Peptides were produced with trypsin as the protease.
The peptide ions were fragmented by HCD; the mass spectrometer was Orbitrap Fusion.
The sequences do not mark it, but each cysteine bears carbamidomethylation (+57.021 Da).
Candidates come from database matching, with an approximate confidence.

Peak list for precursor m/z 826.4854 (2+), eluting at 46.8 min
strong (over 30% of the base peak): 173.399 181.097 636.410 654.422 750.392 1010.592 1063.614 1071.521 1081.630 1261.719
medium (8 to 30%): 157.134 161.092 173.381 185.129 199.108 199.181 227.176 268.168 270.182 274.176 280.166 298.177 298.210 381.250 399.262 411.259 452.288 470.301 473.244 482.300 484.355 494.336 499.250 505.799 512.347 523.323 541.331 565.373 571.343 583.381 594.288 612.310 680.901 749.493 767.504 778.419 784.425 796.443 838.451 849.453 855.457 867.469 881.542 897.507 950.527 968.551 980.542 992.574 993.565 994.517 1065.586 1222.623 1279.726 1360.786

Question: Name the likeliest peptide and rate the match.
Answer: LLATLAALNEAPTVIAA
P(correct): 0.99
Next best: none

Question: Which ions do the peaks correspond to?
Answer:
157.134	LA-CO internal
161.092	y2
181.097	PT-H2O internal
185.129	LA internal
199.108	PT internal
199.181	a2
227.176	b2
274.176	y3
280.166	PTV-H2O internal
298.177	PTV internal
298.210	b3
381.250	b4-H2O
399.262	b4
411.259	PTVI internal
482.300	PTVIA internal
494.336	b5-H2O
512.347	b5
565.373	b6-H2O
571.343	y6
583.381	b6
636.410	b7-H2O
654.422	b7
749.493	b8-H2O
767.504	b8
867.469	y9-H2O
881.542	b9
980.542	y10-H2O
992.574	b10-H2O
993.565	b10-NH3
1010.592	b10
1063.614	b11-H2O
1081.630	b11
1261.719	b13-H2O
1279.726	b13
1360.786	b14-H2O

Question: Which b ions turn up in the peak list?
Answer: b2, b3, b4, b5, b6, b7, b8, b9, b10, b11 and b13.

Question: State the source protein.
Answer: Leucine-binding protein domain-containing protein (FEAC_01550, A0A0D8FY18), residues 236 to 252.